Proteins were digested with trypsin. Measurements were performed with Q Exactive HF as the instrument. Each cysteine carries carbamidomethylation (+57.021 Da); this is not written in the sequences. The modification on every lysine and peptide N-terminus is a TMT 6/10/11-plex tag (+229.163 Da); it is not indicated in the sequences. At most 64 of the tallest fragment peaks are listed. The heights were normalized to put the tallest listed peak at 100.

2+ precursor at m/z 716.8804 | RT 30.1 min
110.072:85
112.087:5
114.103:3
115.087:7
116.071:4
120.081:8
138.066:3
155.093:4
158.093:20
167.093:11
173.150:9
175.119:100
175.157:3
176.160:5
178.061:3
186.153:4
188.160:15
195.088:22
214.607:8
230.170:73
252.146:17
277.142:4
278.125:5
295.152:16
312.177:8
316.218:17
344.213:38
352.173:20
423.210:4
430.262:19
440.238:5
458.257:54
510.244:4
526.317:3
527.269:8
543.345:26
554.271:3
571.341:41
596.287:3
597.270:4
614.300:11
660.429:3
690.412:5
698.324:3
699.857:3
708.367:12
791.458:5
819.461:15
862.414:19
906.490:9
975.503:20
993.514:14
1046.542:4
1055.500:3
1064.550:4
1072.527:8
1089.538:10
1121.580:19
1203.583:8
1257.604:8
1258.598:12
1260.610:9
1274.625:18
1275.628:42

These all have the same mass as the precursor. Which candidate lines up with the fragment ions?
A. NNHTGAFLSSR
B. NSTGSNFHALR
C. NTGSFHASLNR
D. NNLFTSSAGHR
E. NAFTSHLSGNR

Candidate D. Per candidate, the matched b and y ions number 5 for A, 3 for B, 3 for C, 16 for D and 3 for E.

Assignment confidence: very strong, 99%
Peak annotations:
y1	175.119
y2	312.177
y4	440.238
y5	527.269
y6	614.300
y8	862.414
y9	975.503
y10	1089.538
b1	344.213
b2	458.257
b3	571.341
b5	819.461
b6	906.490
b7	993.514
b8	1064.550
b9	1121.580
y1-17	158.093
y2-17	295.152
y3-17	352.173
y4-17	423.210
y5-17	510.244
y6-18	596.287
y6-17	597.270
y7-17	698.324
y10-17	1072.527
b8-18	1046.542
a1	316.218
a2	430.262
a3	543.345
a5	791.458
p-17^2	708.367
int. GH-28	167.093
int. GH	195.088
imm(H)	110.072
imm(R-17)	112.087
imm(F)	120.081
tag ion	230.170